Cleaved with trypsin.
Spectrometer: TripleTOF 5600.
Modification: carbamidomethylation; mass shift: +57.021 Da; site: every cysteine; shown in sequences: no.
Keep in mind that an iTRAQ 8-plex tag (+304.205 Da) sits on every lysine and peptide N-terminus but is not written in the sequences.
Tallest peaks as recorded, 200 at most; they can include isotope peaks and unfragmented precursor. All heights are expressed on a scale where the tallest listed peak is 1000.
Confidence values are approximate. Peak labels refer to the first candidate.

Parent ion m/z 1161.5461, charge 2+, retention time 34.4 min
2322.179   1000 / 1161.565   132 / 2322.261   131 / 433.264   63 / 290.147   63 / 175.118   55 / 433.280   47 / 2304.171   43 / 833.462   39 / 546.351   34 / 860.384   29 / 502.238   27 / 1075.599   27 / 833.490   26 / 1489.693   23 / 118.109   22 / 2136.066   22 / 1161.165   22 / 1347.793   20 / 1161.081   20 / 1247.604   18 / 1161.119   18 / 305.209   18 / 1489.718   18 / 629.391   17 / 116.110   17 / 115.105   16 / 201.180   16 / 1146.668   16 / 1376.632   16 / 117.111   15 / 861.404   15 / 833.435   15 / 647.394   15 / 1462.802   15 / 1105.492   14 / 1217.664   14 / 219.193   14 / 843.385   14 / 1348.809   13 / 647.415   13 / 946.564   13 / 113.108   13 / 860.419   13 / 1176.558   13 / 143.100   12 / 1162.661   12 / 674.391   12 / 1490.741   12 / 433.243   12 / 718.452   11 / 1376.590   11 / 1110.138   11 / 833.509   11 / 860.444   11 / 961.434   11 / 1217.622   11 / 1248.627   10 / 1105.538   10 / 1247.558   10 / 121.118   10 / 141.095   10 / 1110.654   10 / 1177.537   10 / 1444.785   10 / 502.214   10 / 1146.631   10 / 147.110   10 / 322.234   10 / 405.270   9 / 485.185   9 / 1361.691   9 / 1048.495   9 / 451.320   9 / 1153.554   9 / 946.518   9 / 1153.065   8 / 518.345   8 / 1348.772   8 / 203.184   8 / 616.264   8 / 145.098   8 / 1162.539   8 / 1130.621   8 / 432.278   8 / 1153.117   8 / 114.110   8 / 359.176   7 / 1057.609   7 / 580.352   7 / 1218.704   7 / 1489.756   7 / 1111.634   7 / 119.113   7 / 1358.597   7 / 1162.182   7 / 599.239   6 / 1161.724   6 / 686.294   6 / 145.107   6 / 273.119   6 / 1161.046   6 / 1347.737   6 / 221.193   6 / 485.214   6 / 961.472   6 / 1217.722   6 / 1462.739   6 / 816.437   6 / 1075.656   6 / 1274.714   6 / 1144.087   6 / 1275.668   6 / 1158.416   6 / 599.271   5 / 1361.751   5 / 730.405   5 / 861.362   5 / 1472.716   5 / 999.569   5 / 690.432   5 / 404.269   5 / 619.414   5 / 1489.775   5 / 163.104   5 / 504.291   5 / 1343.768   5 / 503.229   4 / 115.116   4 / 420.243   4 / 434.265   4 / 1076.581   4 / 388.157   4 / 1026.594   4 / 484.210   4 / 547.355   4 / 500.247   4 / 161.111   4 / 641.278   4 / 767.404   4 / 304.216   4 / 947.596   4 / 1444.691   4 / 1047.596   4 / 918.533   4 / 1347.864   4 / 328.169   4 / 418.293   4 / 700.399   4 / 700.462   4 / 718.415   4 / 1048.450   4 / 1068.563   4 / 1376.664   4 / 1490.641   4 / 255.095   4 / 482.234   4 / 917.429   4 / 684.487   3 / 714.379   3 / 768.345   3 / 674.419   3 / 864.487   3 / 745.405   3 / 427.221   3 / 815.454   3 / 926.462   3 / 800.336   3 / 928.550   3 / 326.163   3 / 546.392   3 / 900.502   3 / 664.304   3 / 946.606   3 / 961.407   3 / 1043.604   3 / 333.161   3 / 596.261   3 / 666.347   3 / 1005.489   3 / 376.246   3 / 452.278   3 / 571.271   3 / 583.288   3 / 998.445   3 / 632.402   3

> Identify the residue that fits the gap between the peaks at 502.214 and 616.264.
Between the peaks lies a gap of 114.050, matching asparagine (N), for which the residue mass is 114.043.

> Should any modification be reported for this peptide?
No reportable modification.

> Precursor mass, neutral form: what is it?
Taking the proton mass 1.00728 off the m/z and then multiplying by 2 gives 2321.078 Da.

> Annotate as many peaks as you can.
175.118: y1 +R
290.147: y2 +D
502.214: y4 +PD
616.264: y5 +N
860.384: y7 +PF
961.434: y8 +T
1048.450: y9 +S
1105.492: y10 +G
1247.558: y12 +AA
1376.590: y13 +E
1489.693: y14 +L
433.264: b1 +Q
546.351: b2 +L
647.394: b3 +T
718.452: b4 +A
833.462: b5 +D
946.564: b6 +L
1075.599: b7 +E
1146.631: b8 +A
1217.664: b9 +A
1361.691: b11 +GS
1462.739: b12 +T
273.119: y2-NH3
484.210: y4-H2O
599.239: y5-NH3
1358.597: y13-H2O
629.391: b3-H2O
815.454: b5-H2O
816.437: b5-NH3
928.550: b6-H2O
405.270: a1
619.414: a3
1047.596: a7
1153.065: precursor-NH3²⁺
305.209: intact tag
113.108: reporter ion
114.110: reporter ion
115.105: reporter ion
115.116: reporter ion
116.110: reporter ion
117.111: reporter ion
118.109: reporter ion
119.113: reporter ion
121.118: reporter ion
434.265: b1 isotope
547.355: b2 isotope

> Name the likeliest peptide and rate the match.
QLTADLEAAGSTPFNPDDR (0.99)

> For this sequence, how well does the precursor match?
theoretical_mz=1161.5794; error=-28.7 ppm.

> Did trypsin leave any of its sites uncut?
No.

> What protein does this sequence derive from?
Carbonic anhydrase (Ahy_B03g062761, A0A444ZV68), residues 56 to 74 (other genes whose proteins hold it: 1).

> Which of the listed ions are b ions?
b1, b2, b3, b4, b5, b6, b7, b8, b9, b11 and b12.